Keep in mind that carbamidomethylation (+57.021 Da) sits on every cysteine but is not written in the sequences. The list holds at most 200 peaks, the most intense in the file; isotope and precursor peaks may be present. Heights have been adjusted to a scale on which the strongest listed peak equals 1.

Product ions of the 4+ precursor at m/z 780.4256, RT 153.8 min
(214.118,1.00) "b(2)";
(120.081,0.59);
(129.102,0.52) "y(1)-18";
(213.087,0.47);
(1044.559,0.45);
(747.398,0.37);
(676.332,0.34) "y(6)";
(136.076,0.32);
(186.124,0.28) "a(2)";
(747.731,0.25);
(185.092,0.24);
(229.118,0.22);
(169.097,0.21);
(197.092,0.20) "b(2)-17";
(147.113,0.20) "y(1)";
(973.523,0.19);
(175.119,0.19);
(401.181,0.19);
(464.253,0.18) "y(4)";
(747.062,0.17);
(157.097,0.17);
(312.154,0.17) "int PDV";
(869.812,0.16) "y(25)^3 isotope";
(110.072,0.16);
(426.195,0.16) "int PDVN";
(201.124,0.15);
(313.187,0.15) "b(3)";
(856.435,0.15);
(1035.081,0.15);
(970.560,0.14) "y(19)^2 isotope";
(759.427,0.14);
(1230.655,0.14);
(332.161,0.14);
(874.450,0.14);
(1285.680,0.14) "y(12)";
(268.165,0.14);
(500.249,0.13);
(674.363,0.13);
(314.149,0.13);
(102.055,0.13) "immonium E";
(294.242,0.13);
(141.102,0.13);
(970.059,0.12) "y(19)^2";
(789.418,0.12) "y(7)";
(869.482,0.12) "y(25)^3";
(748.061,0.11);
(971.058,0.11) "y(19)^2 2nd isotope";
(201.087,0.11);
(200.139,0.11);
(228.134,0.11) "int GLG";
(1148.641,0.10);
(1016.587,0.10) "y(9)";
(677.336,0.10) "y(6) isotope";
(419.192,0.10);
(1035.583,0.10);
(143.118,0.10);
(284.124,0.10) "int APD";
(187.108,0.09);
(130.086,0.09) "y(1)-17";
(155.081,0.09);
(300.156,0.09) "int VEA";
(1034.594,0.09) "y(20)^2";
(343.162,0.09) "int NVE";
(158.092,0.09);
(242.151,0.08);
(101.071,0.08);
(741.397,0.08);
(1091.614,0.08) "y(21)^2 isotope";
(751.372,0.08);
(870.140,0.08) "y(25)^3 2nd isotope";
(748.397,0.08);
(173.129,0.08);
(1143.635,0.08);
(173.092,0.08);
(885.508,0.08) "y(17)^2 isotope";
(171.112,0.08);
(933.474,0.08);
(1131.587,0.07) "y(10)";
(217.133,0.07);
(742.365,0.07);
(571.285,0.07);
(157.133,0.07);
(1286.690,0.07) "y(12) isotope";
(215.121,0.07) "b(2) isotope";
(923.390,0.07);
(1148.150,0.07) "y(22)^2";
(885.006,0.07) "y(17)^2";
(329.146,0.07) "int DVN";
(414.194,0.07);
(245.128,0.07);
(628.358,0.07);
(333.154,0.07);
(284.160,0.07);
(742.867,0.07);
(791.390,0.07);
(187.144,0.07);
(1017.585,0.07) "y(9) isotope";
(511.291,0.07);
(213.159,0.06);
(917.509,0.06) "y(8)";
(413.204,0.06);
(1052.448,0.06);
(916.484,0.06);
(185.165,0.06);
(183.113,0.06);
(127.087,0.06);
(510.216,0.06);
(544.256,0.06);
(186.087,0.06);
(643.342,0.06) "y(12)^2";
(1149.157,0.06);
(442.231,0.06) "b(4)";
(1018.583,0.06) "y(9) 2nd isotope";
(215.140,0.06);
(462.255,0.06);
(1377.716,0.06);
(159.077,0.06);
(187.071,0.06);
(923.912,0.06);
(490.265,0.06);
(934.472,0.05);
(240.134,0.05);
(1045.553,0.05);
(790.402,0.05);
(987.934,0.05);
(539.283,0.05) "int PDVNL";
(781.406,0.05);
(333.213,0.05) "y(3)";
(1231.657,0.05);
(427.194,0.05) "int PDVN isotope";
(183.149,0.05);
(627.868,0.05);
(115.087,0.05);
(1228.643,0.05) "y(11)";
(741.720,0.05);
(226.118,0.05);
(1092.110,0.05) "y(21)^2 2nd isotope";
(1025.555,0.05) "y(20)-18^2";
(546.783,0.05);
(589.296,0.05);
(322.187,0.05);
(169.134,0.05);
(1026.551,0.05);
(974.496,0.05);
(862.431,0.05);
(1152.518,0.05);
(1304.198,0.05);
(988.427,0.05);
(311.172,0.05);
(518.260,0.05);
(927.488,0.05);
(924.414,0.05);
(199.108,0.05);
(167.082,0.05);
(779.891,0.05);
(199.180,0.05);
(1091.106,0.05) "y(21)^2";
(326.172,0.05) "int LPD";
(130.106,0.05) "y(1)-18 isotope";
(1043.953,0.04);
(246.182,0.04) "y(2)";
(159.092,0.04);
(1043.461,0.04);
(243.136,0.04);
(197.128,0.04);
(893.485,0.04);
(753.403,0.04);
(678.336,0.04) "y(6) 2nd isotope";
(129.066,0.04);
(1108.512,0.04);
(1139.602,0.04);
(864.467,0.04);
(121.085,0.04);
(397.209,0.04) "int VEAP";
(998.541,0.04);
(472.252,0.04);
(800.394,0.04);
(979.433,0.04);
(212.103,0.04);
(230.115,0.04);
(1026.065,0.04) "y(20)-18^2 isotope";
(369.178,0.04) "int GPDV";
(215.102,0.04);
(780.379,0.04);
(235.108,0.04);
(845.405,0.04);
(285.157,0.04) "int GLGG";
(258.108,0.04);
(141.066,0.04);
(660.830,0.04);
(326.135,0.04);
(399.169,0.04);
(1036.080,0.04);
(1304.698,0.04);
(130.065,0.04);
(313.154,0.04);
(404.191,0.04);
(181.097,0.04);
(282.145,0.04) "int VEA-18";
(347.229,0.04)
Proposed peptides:
* VNVEAPDVNLEGLGGKLKGPDVKLPDMSVK 0.99
PTMs: none
Molecular formula: C137H232N36O44S
Explained intensity: 35%
Protein: Neuroblast differentiation-associated protein AHNAK (AHNAK, Q09666)
Protein positions: 664-693
Neutral mass: 3117.673 Da
Residues whose order the peaks leave open: V1-N2, P6-V8, G12-L13, G14-K18, P25-D26

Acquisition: Sampled organism(s): Homo sapiens. Protease: trypsin. Dissociation method: HCD.